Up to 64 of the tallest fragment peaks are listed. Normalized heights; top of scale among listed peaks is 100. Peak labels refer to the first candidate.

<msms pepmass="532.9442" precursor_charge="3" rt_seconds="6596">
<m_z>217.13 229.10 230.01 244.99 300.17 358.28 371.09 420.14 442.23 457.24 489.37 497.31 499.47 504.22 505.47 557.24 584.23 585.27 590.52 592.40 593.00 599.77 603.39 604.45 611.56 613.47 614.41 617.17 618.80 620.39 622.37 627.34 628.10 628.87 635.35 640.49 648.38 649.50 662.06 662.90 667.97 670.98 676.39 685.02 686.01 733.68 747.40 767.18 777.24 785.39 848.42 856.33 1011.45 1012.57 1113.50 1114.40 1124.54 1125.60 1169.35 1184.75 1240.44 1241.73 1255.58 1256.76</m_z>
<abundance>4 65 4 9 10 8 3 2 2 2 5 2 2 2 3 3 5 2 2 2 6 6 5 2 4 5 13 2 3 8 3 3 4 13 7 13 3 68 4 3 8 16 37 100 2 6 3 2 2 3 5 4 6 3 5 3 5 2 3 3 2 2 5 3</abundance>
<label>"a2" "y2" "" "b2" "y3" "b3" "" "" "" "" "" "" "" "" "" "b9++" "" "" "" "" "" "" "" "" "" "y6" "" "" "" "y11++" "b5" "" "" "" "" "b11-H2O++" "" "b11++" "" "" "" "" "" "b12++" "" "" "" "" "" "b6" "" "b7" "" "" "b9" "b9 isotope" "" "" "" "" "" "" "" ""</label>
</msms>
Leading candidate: DELYTYAKEIAAPI
Match confidence: confident, 99%
Other candidates: none close
Modified residues: none | Elemental formula: C74H113N15O24 | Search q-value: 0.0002 | Protein's organism: Schizosaccharomyces pombe | Measured neutral mass: 1595.811 Da | Order not fixed by the main ion series: D1-E2, Y4-T5, I10-A11, P13-I14

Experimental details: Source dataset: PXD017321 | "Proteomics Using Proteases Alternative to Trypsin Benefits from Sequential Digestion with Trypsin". Material from Schizosaccharomyces pombe OY26 was analysed. Setup: LTQ Orbitrap Elite, CID. The fragment scans are low resolution (about ±0.5 m/z).